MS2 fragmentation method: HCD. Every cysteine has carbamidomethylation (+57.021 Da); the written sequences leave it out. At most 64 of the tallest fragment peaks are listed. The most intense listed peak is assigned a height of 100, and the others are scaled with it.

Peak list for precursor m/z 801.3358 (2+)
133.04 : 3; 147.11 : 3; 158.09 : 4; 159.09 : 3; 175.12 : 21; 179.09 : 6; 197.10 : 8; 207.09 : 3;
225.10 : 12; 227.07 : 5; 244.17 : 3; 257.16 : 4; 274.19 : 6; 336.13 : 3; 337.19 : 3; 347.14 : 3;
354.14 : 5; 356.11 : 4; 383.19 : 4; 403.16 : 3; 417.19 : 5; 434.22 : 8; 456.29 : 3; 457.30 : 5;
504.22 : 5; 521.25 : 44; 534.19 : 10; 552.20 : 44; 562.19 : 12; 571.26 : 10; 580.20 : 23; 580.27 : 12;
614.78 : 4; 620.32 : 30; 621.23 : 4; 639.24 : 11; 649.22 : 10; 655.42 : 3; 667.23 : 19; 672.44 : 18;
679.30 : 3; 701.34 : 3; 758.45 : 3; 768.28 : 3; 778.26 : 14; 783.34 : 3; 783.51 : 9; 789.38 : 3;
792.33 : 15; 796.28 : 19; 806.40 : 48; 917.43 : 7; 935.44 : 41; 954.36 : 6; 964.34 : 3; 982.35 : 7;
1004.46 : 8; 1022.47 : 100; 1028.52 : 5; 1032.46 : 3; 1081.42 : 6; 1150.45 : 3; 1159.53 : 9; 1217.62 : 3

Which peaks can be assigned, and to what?
- y(1) +R, 175.12
- y(2) +V, 274.19
- y(3) +C, 434.22
- y(4) +S, 521.25
- y(5) +V, 620.32
- y(6) +W, 806.40
- y(7) +E, 935.44
- y(8) +S, 1022.47
- y(9) +H, 1159.53
- y(9) 2+, 580.27
- b(2) +[Gln->pyro-Glu]-QD, 227.07
- b(3) +E, 356.11
- b(5) +SH, 580.20
- b(6) +S, 667.23
- b(7) +E, 796.28
- b(8) +W, 982.35
- b(9) +V, 1081.42
- y(1)-NH3, 158.09
- y(2)-NH3, 257.16
- y(3)-NH3, 417.19
- y(4)-NH3, 504.22
- y(6)-NH3, 789.38
- y(7)-H2O, 917.43
- y(8)-H2O, 1004.46
- y(9)-H2O 2+, 571.26
- y(10)-H2O 2+, 614.78
- y(11)-H2O 2+, 679.30
- b(5)-H2O, 562.19
- b(6)-H2O, 649.22
- b(7)-H2O, 778.26
- b(8)-H2O, 964.34
- b(10)-H2O, 1150.45
- a(5), 552.20
- a(6), 639.24
- a(7), 768.28
- a(8), 954.36
- prec-H2O 2+, 792.33
- int SH-CO, 197.10
- int SH-H2O, 207.09
- int SH, 225.10
- int ESH-H2O, 336.13
- int VSC, 347.14
- int ESH, 354.14
- int SEW, 403.16
- immonium C(cam), 133.04
- immonium W, 159.09

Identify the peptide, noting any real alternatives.
[Gln->pyro-Glu]-QDESHSEWVSCVR
Confidence: near certain, 99%

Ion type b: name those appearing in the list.
b2, b3, b5, b6, b7, b8 and b9.

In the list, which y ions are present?
y1, y2, y3, y4, y5, y6, y7, y8 and y9.

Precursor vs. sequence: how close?
The theoretical m/z is 801.3361, which gives an error of -0.4 ppm.

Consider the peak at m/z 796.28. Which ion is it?
Identity of m/z 796.28: b(7) - the first 7 residues (QDESHSE), charge 1+.